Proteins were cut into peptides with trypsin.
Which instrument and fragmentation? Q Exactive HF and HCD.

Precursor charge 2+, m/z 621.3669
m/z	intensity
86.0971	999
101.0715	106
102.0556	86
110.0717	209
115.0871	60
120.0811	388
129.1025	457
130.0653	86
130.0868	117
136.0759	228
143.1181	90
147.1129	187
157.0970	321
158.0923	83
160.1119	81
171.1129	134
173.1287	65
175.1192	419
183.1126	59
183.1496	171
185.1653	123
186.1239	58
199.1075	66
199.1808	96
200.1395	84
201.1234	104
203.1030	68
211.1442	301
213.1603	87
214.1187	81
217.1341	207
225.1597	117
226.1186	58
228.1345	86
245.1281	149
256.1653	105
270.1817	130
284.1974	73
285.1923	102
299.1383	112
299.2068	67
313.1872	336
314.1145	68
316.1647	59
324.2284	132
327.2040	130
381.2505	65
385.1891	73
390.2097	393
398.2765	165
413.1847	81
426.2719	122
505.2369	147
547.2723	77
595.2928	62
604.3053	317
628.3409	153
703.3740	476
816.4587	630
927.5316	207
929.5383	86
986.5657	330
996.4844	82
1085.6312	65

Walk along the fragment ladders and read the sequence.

A neutral mass of 1240.719 Da follows from the precursor at m/z 621.3669 with charge 2+.

From the C-terminus, the y series, with water plus one proton (19.018) as its origin:
y1 175.1192: +156.1014 = R
y ion 390.2097: +215.0905 = possibly N + T, or Q + S (order not shown)
y ion 505.2369: +115.0272 = D
y ion 604.3053: +99.0684 = V
y ion 703.3740: +99.0687 = V
y ion 816.4587: +113.0847 = L/I
y ion 929.5383: +113.0796 = L/I
y ion 986.5657: +57.0274 = G
y ion 1085.6312: +99.0655 = V
From the final y ion to the full peptide (MH+): 156.10 = possibly R, or G + V (order not shown)

Series: b; read from: N-terminus; start: a proton (1.007):
b ion 157.0970: +156.0897 = possibly R, or G + V (order not shown)
b ion 256.1653: +99.0683 = V
b ion 313.1872: +57.0219 = G
b ion 426.2719: +113.0847 = L/I

Sequence with mass gaps: [gap 156.0897]VGLLVVD[gap 215.0905]R. Each L may be isoleucine.

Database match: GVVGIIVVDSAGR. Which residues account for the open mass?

156.0897: GV, 156.090 by calculation
215.0905: SAG, 215.091 by calculation
Peptide mass: 1240.714 Da (calculated).

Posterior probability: 0.99
Ions assigned:
y1 175.1192
y4 390.2097
y5 505.2369
y6 604.3053
y7 703.3740
y8 816.4587
y9 929.5383
y10 986.5657
y11 1085.6312
b2 157.0970
b3 256.1653
b4 313.1872
b5 426.2719
y1-NH3 158.0923
a2 129.1025
a4 285.1923
a5 398.2765
internal GI-CO 143.1181
internal GI 171.1129
internal IV-CO 185.1653
internal IV 213.1603
internal VGI 270.1817
internal GII 284.1974
L/I immonium 86.0971